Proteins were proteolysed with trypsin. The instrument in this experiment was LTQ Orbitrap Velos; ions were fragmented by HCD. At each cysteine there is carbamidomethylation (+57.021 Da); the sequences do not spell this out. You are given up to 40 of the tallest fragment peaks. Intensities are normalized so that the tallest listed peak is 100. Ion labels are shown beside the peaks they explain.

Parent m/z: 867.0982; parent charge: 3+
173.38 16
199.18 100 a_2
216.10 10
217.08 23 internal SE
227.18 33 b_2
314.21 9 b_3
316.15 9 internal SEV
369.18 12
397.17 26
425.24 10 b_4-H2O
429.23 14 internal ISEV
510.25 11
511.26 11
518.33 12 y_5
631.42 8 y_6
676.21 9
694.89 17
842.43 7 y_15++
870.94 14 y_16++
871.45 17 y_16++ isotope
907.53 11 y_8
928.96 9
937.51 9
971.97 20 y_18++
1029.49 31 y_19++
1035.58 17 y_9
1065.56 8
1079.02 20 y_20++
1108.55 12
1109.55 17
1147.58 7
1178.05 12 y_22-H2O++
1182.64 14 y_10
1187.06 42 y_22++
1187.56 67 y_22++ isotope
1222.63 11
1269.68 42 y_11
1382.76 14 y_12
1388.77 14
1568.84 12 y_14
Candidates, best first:
* LISEVDSDGDGEISFQEFLTAAKK - 99%
PTMs: none
Molecular formula: C114H179N27O42
Intensity explained: 74%
Cleavages seen: 15 of 23
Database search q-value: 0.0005
Residues the ladder does not order: S7-D8, G11-E12, E17-F18, T20-K24